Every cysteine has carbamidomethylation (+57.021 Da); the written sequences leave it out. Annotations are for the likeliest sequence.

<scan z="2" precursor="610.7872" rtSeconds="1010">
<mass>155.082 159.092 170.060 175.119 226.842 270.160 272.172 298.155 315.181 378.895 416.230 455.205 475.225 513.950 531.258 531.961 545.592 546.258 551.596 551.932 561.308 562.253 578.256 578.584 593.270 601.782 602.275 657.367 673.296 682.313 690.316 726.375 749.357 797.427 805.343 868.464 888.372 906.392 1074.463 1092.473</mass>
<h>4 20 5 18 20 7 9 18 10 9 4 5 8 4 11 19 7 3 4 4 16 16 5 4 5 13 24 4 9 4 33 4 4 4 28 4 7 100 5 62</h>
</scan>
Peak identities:
159.092  immonium W
175.119  y1
298.155  b2-NH3
315.181  b2
416.230  b3
475.225  y4
531.258  b4
562.253  y5
601.782  precursor-H2O^2
602.275  precursor-NH3^2
673.296  y6-NH3
690.316  y6
805.343  y7
888.372  y8-H2O
906.392  y8
1074.463  y9-H2O
1092.473  y9
Best match: KWTDQSGQDR [0.99]
Mods: none
Chemical formula: C50H77N17O19
Monoisotopic mass: 1219.5582 Da
Precursor mass error: +1.4 ppm
Share of listed intensity explained: 72%
Backbone bonds with an ion: 7 of 9
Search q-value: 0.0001
Protein: Single-stranded DNA-binding protein (ssb, P0AGE2)
Protein positions: 88-97
Species: Escherichia coli
Observed mass: 1219.560 Da

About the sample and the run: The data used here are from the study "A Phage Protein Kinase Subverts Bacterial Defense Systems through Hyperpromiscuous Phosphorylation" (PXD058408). This one is from Escherichia coli. Sample conditions: material: cells. Digest: trypsin. The fragments were produced by HCD.